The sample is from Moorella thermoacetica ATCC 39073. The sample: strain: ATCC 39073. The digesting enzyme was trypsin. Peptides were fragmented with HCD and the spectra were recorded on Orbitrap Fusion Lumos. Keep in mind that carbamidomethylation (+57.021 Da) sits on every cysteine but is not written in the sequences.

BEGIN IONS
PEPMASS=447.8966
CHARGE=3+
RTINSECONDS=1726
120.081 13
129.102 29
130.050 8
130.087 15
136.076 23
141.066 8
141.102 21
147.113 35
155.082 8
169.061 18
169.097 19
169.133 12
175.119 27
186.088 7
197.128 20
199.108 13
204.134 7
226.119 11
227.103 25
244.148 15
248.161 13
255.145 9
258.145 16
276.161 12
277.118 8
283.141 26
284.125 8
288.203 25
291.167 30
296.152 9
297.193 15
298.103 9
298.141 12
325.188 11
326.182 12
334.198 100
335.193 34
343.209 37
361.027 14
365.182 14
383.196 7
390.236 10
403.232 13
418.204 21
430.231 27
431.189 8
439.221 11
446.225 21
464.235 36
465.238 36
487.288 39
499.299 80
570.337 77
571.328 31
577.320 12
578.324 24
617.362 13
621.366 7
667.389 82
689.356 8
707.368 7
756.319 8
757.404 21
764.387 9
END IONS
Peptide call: GKDYYEVPVSGK
Probability correct: 0.99
Modified residues: none | Formula: C61H92N14O20 | Intensity explained: 19% | Cleavages seen: 6 of 11 | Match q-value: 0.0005 | Observed mass: 1340.668 Da
Peak assignments:
ion	m/z
y1-H2O	129.102
y1-NH3	130.087
imm(Y)	136.076
y1	147.113
b2-NH3	169.097
y2	204.134
y5 2+	244.148
b3-H2O	283.141
b3-NH3	284.125
y3	291.167
y4	390.236
y5	487.288
b6	756.319
Likely also present: GGLPAGVPAR [z=2] - y1 175.119, b4 325.188, y3 343.209, y5 499.299, y6 570.337, y7 667.389